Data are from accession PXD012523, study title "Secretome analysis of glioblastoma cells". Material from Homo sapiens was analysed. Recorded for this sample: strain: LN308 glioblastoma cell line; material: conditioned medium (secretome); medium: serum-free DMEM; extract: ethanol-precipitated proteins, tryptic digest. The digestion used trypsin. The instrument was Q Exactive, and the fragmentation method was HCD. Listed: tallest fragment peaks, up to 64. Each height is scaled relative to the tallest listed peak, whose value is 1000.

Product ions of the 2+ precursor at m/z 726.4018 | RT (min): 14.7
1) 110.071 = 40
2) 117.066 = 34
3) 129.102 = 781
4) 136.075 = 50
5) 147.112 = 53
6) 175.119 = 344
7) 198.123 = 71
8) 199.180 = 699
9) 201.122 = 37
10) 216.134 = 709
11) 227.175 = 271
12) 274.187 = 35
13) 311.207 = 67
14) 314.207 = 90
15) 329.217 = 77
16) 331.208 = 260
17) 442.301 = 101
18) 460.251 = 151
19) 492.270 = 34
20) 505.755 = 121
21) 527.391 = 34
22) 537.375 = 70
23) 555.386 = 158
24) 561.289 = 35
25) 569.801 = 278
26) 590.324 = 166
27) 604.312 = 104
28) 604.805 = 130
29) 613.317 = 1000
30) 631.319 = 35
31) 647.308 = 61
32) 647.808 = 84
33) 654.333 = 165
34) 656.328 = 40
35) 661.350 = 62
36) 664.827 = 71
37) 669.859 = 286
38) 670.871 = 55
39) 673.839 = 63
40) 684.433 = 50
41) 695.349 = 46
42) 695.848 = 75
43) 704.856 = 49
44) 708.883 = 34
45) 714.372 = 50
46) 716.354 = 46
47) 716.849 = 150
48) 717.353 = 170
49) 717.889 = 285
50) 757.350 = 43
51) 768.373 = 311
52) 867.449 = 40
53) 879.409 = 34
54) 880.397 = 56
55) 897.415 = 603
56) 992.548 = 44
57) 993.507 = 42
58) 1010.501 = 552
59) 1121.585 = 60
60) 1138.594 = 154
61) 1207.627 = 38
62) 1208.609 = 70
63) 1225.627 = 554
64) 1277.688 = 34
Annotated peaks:
m/z 613.317: y10++
m/z 216.134: SK internal
m/z 199.180: a2
m/z 897.415: y7
m/z 1225.627: y10
m/z 1010.501: y8
m/z 175.119: y1
m/z 768.373: y6
m/z 669.859: y11++
m/z 717.889: p-NH3++
m/z 569.801: y9++
m/z 227.175: b2
m/z 331.208: y3
m/z 654.333: y5
m/z 555.386: b5
m/z 1138.594: y9
m/z 460.251: y4
m/z 604.805: y10-NH3++
m/z 505.755: y8++
m/z 604.312: y10-H2O++
m/z 442.301: b4
m/z 314.207: b3
m/z 329.217: ISK internal
m/z 198.123: SK-H2O internal
m/z 1208.609: y10-NH3
m/z 537.375: b5-H2O
m/z 311.207: ISK-H2O internal
m/z 661.350: y11-NH3++
m/z 1121.585: b9
m/z 880.397: y7-NH3
m/z 684.433: b6
m/z 992.548: b8
m/z 110.071: imm(H)
m/z 201.122: IS internal
m/z 561.289: y9-NH3++
m/z 274.187: y2
m/z 1277.688: b11
m/z 879.409: y7-H2O
m/z 527.391: a5
Rank 1: IISKIENH[Carbamidomethyl]EGVR
ID confidence: 90%
Other possibilities: none
Modified residues: carbamidomethylation on H8
Calculated mass: 1450.7892 Da
Precursor error: -0.1 ppm
Explained intensity: 78%
Backbone bonds with an ion: 11 of 11
Protein: Pyruvate kinase PKM (PKM, P14618)
Protein's organism: Homo sapiens
Neutral mass: 1450.789 Da
Stretches of unproven order: none